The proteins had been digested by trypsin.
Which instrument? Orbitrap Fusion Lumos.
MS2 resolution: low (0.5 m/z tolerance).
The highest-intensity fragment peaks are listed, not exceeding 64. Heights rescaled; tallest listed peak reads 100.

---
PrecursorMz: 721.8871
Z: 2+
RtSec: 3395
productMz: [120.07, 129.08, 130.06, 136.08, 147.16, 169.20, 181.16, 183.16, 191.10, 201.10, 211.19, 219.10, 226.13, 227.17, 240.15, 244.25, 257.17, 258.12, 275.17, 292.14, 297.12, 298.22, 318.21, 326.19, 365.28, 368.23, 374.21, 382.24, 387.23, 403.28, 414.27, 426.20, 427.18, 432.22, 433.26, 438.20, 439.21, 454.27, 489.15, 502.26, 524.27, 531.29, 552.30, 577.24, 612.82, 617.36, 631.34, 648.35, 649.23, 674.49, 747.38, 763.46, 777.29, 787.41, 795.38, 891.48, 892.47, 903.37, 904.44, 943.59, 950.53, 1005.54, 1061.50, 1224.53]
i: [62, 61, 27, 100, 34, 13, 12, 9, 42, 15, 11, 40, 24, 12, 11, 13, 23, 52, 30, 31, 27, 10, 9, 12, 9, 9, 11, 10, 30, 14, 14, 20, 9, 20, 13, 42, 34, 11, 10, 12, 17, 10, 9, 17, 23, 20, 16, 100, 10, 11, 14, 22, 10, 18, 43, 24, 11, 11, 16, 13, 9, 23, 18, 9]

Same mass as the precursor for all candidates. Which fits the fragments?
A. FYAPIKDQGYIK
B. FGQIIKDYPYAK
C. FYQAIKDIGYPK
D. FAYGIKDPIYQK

D
Counting the matched b and y ions gives 7 for A, 5 for B, 7 for C and 16 for D.

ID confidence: very high
Peak annotations:
129.08 y1-H2O
136.08 Y immonium
147.16 y1
191.10 a2
201.10 b2-H2O
219.10 b2
257.17 y2-H2O
258.12 y2-NH3
275.17 y2
382.24 b3 or y6(2+)
438.20 y3
524.27 a5
531.29 y9(2+)
552.30 b5
612.82 y10(2+)
631.34 y5-NH3
648.35 y5
649.23 y5 M+1
763.46 y6
777.29 b7-H2O
795.38 b7
891.48 y7
1005.54 b9
1061.50 y9
1224.53 y10